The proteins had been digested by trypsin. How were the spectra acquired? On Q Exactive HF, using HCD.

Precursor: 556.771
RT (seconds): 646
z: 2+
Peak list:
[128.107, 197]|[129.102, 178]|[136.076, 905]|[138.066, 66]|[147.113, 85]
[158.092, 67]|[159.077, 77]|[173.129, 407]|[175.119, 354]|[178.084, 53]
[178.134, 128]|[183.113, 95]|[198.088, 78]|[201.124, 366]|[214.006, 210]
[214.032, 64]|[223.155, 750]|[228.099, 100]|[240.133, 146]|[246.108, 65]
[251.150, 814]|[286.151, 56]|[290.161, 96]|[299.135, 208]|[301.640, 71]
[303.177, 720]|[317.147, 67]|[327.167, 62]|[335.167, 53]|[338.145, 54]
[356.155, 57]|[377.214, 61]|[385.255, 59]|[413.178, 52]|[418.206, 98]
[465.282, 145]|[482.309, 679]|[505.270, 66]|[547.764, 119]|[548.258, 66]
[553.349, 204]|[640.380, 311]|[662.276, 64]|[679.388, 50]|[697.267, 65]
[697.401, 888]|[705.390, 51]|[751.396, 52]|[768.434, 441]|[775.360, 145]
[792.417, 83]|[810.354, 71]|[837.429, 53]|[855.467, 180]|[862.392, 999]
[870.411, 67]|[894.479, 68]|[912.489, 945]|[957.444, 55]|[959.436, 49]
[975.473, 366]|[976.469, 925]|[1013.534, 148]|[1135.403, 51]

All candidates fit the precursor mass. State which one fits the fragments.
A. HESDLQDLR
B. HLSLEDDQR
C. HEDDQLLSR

B
The b and y ion matches total 3 for A, 9 for B and 2 for C.

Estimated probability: 99%
Fragment ions:
y1: 175.119
y2: 303.177
y3: 418.206
y5: 662.276
y6: 775.360
y7: 862.392
y8: 975.473
b2: 251.150
b7: 810.354
y1-NH3: 158.092
y2-NH3: 286.151
a2: 223.155
prec-H2O^2+: 547.764
prec-NH3^2+: 548.258
Likely interfering peptide: VTGSAGSAPPLR/2 at m/z 556.81, with b2 201.124, y3 385.255, y4 482.309, y5 553.349, y6 640.380, y7 697.401, y8 768.434, y9 855.467, y10 912.489, y11 1013.534